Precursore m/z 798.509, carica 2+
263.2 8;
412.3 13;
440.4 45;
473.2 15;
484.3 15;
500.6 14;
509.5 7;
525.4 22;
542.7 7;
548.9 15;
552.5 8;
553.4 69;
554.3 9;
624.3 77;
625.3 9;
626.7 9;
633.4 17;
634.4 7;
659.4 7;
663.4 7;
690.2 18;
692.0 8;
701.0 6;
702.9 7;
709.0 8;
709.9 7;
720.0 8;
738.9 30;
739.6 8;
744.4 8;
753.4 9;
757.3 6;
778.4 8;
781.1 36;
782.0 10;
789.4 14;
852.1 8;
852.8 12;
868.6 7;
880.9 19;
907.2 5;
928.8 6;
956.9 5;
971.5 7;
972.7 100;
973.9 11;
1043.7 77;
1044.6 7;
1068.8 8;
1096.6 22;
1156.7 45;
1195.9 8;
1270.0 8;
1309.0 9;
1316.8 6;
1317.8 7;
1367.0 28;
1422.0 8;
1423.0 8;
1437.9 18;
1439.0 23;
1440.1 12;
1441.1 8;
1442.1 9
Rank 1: (tmt)-PLLAPFVEVLLR, probability 99%
Mods: a TMT 6/10/11-plex tag on the N-terminus | Intensity explained: 56% | Backbone bonds with an ion: 9 of 11 | Source protein: Nuclear pore complex protein Nup98-Nup96 (PAPYR_6845, A0ABQ8ULG2) | Residues: 1876-1887 | Species: Paratrimastix pyriformis | Measured neutral mass: 1595.003 Da
Ion assignments:
| m/z | ion |
|---|---|
| 972.7 | y8 |
| 1043.7 | y9 |
| 624.3 | b4 |
| 553.4 | b3 |
| 440.4 | b2 |
| 1156.7 | y10 |
| 525.4 | a3 |
| 1096.6 | b8 |
| 500.6 | y4 |
| 789.4 | precursor-H2O 2+ |
| 412.3 | a2 |
| 973.9 | y8 M+1 |
| 554.3 | b3 M+1 |
| 1309.0 | b10 |
| 625.3 | b4 M+1 |
| 1068.8 | a8 |
| 1270.0 | y11 |
| 1195.9 | b9 |
| 1423.0 | b11 M+1 |
| 1422.0 | b11 |
| 1044.6 | y9 M+1 |
| 868.6 | b6 |

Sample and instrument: Sample: Paratrimastix pyriformis. Enzyme: trypsin. Instrument: Orbitrap Fusion (fragmentation by CID). Fragments were measured at unit resolution, so match them within 0.5 m/z.